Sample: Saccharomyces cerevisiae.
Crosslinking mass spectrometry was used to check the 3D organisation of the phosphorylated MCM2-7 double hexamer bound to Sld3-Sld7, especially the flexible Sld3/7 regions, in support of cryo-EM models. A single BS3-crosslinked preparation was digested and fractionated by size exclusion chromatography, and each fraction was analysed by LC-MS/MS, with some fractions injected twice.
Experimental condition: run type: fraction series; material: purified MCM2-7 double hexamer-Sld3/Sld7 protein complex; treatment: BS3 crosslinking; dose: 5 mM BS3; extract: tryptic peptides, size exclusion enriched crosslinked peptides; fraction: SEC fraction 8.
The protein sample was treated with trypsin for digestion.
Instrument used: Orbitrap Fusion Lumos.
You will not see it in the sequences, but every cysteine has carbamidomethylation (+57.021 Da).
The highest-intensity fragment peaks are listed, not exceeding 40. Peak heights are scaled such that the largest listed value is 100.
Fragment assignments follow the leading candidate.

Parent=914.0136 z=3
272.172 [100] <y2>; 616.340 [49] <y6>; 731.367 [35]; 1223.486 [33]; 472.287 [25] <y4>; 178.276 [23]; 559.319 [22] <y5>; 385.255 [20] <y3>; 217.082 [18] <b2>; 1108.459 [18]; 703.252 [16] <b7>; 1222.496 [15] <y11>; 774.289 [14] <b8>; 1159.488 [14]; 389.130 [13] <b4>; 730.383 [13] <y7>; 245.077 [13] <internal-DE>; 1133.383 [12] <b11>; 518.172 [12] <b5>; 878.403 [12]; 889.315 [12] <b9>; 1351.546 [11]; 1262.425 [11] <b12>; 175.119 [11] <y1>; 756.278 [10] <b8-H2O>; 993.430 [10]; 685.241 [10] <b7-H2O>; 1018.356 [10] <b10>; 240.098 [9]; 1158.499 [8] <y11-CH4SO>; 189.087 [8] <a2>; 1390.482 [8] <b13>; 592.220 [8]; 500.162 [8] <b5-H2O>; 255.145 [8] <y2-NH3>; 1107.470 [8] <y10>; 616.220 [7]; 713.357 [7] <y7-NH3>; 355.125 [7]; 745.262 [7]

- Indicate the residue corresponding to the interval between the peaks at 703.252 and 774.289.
  The peaks are 71.037 apart, matching alanine (A) with residue mass 71.037.

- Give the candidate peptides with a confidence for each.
    SEGDEGQADEDEQQDDDM(+15.99)NGSSLPR (confidence 0.99)

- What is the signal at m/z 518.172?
  The signal at m/z 518.172 is annotated b5: the first 5 residues (SEGDE), charge 1+.